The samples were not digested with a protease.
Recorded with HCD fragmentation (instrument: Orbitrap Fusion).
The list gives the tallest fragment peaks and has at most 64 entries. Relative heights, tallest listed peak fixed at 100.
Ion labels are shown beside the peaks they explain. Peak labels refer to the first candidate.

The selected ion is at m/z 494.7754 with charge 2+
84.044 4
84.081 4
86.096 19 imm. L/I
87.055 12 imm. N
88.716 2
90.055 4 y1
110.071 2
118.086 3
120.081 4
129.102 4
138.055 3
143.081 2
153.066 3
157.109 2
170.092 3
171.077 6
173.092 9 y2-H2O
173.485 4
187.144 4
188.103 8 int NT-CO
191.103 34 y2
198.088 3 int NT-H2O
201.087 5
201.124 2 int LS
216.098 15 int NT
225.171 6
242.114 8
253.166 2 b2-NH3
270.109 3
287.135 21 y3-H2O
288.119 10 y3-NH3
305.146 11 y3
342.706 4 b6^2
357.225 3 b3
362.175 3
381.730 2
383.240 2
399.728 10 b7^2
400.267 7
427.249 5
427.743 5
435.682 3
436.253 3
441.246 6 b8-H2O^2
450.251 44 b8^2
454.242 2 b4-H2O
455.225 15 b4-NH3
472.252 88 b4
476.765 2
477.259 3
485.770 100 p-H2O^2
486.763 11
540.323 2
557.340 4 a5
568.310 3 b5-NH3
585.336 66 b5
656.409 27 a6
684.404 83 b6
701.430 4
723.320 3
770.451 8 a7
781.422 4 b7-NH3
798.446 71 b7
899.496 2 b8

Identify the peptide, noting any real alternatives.
* RLSDLVNTA 0.99